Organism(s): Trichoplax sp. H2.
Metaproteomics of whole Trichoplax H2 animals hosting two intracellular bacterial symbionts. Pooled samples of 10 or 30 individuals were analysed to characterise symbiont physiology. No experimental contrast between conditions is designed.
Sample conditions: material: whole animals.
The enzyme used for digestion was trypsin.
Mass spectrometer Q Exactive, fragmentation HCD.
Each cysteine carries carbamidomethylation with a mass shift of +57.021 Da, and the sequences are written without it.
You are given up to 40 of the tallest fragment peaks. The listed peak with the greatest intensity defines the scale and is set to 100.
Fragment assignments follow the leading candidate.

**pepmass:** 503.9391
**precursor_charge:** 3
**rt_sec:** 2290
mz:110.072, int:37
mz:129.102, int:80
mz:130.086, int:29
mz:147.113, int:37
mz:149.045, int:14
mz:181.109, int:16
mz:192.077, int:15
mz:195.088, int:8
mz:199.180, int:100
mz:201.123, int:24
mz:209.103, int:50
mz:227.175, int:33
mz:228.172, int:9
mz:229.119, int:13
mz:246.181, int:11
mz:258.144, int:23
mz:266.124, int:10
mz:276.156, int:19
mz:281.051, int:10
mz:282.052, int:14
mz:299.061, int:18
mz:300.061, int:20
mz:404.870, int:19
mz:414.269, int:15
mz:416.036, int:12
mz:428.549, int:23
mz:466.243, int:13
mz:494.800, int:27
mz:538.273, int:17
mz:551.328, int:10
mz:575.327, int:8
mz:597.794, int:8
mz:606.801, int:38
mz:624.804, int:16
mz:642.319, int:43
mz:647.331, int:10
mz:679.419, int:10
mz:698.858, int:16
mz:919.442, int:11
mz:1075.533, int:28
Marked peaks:
* 147.113 = y1
* 276.156 = y2
* 647.331 = y5
* 919.442 = y8
* 1075.533 = y10
* 538.273 = y10^2+
* 606.801 = y11^2+
* 404.870 = y11^3+
* 642.319 = y12^2+
* 428.549 = y12^3+
* 698.858 = y13^2+
* 466.243 = y13^3+
* 227.175 = b2
* 129.102 = y1-18
* 130.086 = y1-17
* 258.144 = y2-18
* 597.794 = y11-18^2+
* 199.180 = a2
* 181.109 = internal AH-28
* 195.088 = internal HG
* 209.103 = internal AH
* 266.124 = internal AHG
* 110.072 = H immonium
Interpretation: IIAHGVGSQNKEEK (99%)
PTMs: none
Molecular formula: C64H108N20O22
Monoisotopic mass: 1508.7947 Da
Precursor error: +0.5 ppm
Share of listed intensity explained: 73%
Stretches of unproven order: G5-V6, G7-Q9, N10-E12